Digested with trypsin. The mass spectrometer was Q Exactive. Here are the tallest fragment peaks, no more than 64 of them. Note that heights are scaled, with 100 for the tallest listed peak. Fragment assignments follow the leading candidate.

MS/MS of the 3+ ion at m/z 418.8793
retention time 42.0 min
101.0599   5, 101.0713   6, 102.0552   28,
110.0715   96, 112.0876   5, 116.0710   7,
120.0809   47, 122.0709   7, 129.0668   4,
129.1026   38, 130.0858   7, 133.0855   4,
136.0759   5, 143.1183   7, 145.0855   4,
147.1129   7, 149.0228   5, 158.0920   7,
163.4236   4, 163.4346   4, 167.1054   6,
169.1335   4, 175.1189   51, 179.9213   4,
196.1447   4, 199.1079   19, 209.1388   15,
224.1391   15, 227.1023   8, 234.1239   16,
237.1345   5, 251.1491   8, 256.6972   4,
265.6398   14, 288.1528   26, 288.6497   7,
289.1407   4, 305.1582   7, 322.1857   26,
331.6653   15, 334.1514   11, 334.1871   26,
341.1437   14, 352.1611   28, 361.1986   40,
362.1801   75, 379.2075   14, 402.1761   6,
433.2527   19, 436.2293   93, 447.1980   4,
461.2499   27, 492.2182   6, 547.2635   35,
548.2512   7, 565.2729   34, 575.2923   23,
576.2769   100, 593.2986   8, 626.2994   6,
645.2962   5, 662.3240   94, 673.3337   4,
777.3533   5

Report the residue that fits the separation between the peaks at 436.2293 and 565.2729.
Difference 129.0436, in line with glutamate (E) (residue mass 129.0426).

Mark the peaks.
175.1189 y1
322.1857 y2
436.2293 y3
565.2729 y4
662.3240 y5
331.6653 y5(2+)
777.3533 y6
379.2075 b3
593.2986 b5
158.0920 y1-NH3
305.1582 y2-NH3
547.2635 y4-H2O
548.2512 y4-NH3
645.2962 y5-NH3
224.1391 b2-H2O
361.1986 b3-H2O
362.1801 b3-NH3
461.2499 b4-NH3
575.2923 b5-H2O
576.2769 b5-NH3
288.1528 b5-H2O(2+)
673.3337 b6-NH3
101.0713 a1
199.1079 int PE-CO
209.1388 int HV-CO
227.1023 int PE
237.1345 int HV
251.1491 int LH
341.1437 int PEN
352.1611 int HVD
102.0552 immonium E
110.0715 immonium H
112.0876 immonium R-NH3
120.0809 immonium F

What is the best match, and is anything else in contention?
1) QLHVDPENFR | 99%

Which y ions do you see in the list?
y1, y2, y3, y4, y5 and y6.

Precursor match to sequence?
Compared with the calculated m/z (418.8790), the error amounts to +0.6 ppm.